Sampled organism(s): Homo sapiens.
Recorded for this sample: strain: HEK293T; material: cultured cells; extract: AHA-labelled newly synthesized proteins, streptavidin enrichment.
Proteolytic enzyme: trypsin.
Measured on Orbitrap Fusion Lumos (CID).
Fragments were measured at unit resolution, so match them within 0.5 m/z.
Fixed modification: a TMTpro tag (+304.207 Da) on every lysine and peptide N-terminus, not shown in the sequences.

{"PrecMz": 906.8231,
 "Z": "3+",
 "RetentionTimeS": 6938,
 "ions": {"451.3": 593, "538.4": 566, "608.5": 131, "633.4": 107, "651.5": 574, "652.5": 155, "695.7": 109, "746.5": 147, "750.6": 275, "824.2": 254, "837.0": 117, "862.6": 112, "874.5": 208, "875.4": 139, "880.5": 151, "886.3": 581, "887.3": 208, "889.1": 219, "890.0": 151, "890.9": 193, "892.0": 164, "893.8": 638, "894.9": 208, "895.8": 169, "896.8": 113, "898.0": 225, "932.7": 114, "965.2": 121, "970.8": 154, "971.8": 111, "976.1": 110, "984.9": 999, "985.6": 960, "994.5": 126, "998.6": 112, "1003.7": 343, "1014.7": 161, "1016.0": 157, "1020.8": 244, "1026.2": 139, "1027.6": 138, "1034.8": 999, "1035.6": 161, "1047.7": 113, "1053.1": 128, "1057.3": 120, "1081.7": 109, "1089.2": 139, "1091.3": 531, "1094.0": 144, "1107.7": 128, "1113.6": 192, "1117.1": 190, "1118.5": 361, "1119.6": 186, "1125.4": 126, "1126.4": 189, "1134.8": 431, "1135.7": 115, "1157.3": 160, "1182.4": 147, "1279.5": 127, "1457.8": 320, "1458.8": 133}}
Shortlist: {"QEALQEDPLESFNYVLSK": "high"}
Mods: only the fixed ones | Chemical formula: C110[13C]14H194N24[15N]4O39 | Explained intensity: 46% | Bond coverage: 11 of 17 | Species: Homo sapiens | Neutral mass: 2717.447 Da
Fragment assignments:
- 451.3: y1
- 538.4: y2
- 633.4: b3
- 651.5: y3
- 652.5: y3 13C
- 746.5: b4
- 750.6: y4
- 874.5: b5
- 875.4: b5 13C
- 976.1: b14-H2O^2
- 984.9: b14^2
- 1003.7: b6
- 1027.6: y6
- 1034.8: b15^2
- 1091.3: b16^2
- 1118.5: b7
- 1119.6: b7 13C
- 1134.8: b17^2
- 1457.8: b10
- 1458.8: b10 13C